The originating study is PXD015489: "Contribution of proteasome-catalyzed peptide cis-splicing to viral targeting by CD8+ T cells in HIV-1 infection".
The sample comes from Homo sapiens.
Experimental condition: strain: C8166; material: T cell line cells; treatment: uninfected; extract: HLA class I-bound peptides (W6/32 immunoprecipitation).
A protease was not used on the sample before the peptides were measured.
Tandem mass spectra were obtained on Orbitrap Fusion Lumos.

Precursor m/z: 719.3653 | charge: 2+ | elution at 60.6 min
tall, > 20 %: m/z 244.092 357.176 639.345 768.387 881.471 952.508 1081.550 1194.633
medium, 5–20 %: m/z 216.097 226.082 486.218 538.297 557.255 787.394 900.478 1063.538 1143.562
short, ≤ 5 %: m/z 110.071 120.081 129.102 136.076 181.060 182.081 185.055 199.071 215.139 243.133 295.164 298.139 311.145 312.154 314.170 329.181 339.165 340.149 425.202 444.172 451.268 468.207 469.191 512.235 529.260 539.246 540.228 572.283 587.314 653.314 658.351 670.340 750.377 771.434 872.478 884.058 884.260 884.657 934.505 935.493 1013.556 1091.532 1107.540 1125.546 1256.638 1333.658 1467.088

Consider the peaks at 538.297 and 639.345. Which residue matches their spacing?
The residue matching the gap of 101.048 is threonine (T), residue mass 101.048.

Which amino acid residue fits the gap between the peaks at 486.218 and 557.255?
The gap equals 71.037 and corresponds to alanine (A), which has a residue mass of 71.037.

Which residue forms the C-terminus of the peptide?
Y, that is, tyrosine.

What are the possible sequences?
NEIEALETSRLY
Certainty: 0.99
Also possible: none close

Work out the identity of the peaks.
182.081  y1
295.164  y2
451.268  y3
538.297  y4
639.345  y5
768.387  y6
881.471  y7
952.508  y8
1081.550  y9
1194.633  y10
244.092  b2
357.176  b3
486.218  b4
557.255  b5
670.340  b6
1143.562  b10
572.283  b10++
1256.638  b11
750.377  y6-H2O
934.505  y8-H2O
1063.538  y9-H2O
226.082  b2-H2O
339.165  b3-H2O
340.149  b3-NH3
468.207  b4-H2O
469.191  b4-NH3
539.246  b5-H2O
540.228  b5-NH3
653.314  b6-NH3
1125.546  b10-H2O
216.097  a2
329.181  a3
529.260  a5
215.139  int(EI-CO)
243.133  int(EI)
314.170  int(IEA)
136.076  immonium Y

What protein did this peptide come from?
F-box only protein 5 (FBXO5, Q9UKT4), residues 131 to 142.

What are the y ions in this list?
y1, y2, y3, y4, y5, y6, y7, y8, y9 and y10.

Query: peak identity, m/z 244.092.
The identity of the m/z 244.092 peak is b2: the first 2 residues (NE), charge 1+.